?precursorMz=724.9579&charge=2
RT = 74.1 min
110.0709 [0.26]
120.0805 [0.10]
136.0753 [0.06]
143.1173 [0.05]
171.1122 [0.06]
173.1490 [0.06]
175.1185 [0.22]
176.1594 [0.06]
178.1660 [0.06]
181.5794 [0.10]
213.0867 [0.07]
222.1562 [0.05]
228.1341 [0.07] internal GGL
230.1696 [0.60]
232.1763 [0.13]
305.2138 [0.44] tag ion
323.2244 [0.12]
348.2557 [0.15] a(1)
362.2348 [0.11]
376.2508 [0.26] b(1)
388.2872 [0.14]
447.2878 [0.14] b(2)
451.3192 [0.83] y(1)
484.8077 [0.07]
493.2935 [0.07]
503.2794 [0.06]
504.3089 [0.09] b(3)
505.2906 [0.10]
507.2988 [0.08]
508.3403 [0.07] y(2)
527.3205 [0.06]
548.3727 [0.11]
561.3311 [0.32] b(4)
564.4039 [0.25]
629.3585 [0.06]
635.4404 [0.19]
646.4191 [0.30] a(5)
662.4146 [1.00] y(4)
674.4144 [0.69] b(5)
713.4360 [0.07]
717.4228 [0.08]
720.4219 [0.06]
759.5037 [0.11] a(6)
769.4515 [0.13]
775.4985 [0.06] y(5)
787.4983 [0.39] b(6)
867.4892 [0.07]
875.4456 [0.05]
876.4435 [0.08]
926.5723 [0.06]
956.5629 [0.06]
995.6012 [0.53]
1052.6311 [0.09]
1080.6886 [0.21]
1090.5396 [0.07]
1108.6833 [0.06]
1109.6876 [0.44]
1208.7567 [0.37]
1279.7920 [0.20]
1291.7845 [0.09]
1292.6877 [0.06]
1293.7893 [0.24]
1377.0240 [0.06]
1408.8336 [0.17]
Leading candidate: [TMTpro]-AAGGLLPGGK[TMTpro]
Confidence: confident, 99%
Also possible: none found
PTMs: a TMTpro tag on the N-terminus and a TMTpro tag on K10 | Mass error: +0.3 ppm | Matched intensity: 43% | Backbone bonds with an ion: 8 of 9 | From protein: Striatin-interacting protein 1 (Strip1, Q8C079) | Taxon: Mus musculus | Neutral mass: 1447.901 Da | Order not fixed by the main ion series: P7-G8

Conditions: This one is from Mus musculus. Sample details: material: chondrocytes; extract: total protein (unenriched); fraction: 04. The proteins were cleaved with trypsin. The measurements were made on Orbitrap Fusion Lumos.